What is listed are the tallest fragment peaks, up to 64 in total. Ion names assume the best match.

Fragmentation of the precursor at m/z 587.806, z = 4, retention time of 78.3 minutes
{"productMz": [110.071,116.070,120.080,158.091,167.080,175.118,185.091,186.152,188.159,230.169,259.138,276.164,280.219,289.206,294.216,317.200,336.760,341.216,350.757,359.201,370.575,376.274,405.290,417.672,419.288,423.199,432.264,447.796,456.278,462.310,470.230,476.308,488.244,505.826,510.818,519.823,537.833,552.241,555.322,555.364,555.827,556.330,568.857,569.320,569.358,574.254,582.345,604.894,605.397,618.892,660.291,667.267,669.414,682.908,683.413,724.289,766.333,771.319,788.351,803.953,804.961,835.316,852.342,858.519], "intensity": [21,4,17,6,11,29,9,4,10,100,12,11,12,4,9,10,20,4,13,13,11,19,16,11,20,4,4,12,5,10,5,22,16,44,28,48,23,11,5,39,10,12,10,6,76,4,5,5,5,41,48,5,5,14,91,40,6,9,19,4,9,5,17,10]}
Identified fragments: 110.071 -> immonium H; 158.091 -> y1-NH3; 175.118 -> y1; 230.169 -> intact tag; 259.138 -> y2-NH3; 276.164 -> y2; 294.216 -> b1++; 350.757 -> b2++; 359.201 -> y3-CH4SO; 417.672 -> y7-H2O++; 419.288 -> b3++; 423.199 -> y3; 447.796 -> b4++; 476.308 -> b5++; 488.244 -> y4-CH4SO; 510.818 -> b6-H2O++; 519.823 -> b6++; 552.241 -> y4; 569.358 -> b7++; 618.892 -> b8++; 660.291 -> y6-CH4SO; 667.267 -> y5; 683.413 -> b9++; 724.289 -> y6; 788.351 -> y7-CH4SO; 803.953 -> b11-H2O++; 835.316 -> y7-NH3; 852.342 -> y7
Top candidate: (tmt)-K(tmt)IHGGSVVEMQGDEM(ox)TR
Estimated confidence: 0.99
Calculated monoisotopic mass: 2347.2030 Da

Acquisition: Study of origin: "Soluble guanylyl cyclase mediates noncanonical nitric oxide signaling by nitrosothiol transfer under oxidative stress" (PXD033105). Species in the dataset: Mus musculus and Rattus norvegicus. Proteolysis: trypsin. Spectrometer: Q Exactive HF.